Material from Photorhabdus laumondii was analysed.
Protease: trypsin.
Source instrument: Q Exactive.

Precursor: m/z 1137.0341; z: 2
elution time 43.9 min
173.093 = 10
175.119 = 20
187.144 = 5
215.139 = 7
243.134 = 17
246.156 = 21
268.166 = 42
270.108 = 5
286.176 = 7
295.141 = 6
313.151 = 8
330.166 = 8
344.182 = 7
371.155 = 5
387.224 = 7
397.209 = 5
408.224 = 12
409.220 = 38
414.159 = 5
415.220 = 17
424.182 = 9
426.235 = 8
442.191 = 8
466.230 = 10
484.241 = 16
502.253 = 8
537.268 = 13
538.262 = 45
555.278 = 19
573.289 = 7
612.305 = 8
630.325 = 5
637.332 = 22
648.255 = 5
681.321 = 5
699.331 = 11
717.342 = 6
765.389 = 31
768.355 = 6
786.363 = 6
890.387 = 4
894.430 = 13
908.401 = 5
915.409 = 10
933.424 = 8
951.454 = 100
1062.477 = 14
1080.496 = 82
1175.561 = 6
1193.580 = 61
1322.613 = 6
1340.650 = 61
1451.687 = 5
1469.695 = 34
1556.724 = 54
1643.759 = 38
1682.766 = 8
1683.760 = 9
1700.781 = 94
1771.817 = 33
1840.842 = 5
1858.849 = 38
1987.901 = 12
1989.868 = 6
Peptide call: ATIESAGSSEFLEGEQVEYAR - confident, 99%
Theoretical neutral mass: 2272.0495 Da | Error: +1.8 ppm | Share of listed intensity explained: 90% | Bond coverage: 19 of 20 | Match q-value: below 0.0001 | Protein: DNA-directed RNA polymerase subunit beta' (rpoC, Q7N9A3) | Species: Photorhabdus laumondii | Measured neutral mass: 2272.054 Da | Stretches of unproven order: A1-T2
Peak annotations: b2 = 173.093; y1 = 175.119; int TI-28 = 187.144; int TI = 215.139; int IE = 243.134; y2 = 246.156; b3-18 = 268.166; b3 = 286.176; int IES = 330.166; int TIE = 344.182; a4 = 387.224; b4-18 = 397.209; y3 = 409.220; b4 = 415.220; b5-18 = 484.241; b5 = 502.253; y4 = 538.262; b6-18 = 555.278; b6 = 573.289; b7-18 = 612.305; y5 = 637.332; b8-18 = 699.331; b8 = 717.342; y6 = 765.389; b9-18 = 786.363; y7 = 894.430; b10-18 = 915.409; b10 = 933.424; y8 = 951.454; b11-18 = 1062.477; b11 = 1080.496; b12-18 = 1175.561; b12 = 1193.580; b13 = 1322.613; y11 = 1340.650; y12-18 = 1451.687; y12 = 1469.695; y13 = 1556.724; y14 = 1643.759; y15-18 = 1682.766; y15-17 = 1683.760; y15 = 1700.781; y16 = 1771.817; y17-18 = 1840.842; y17 = 1858.849; y18 = 1987.901